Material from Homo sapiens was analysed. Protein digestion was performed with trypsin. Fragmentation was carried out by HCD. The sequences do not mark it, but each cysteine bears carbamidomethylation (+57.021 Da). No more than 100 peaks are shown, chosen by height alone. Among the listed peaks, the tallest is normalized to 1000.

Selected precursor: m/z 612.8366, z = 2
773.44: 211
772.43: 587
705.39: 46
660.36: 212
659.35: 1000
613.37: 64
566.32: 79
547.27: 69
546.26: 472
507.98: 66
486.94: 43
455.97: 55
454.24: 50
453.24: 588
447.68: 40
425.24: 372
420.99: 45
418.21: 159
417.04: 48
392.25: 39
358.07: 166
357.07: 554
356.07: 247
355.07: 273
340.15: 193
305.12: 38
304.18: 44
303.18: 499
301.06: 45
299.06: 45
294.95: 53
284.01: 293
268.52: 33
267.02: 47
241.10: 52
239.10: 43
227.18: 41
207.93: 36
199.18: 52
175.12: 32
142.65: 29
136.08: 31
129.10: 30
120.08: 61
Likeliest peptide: [-17.0265]-QDLLLLQDQR (99%)
Modifications: cyclisation to pyroglutamate on the N-terminus | Calculated monoisotopic mass: 1223.6510 Da | Precursor error: +6.2 ppm | Intensity explained: 65% | Bond coverage: 7 of 9 | Protein match: HAUS augmin-like complex subunit 5 (HAUS5, O94927) | Order not fixed by the main ion series: Q1-L3
Assignments: y(1) 175.12, int. LL-CO 199.18, int. LL 227.18, y(2) 303.18, y(2) 13C 304.18, b(3) 340.15, y(3) 418.21, a(4) 425.24, b(4) 453.24, b(4) 13C 454.24, y(4) 546.26, y(4) 13C 547.27, b(5) 566.32, y(5) 659.35, y(5) 13C 660.36, y(6) 772.43, y(6) 13C 773.44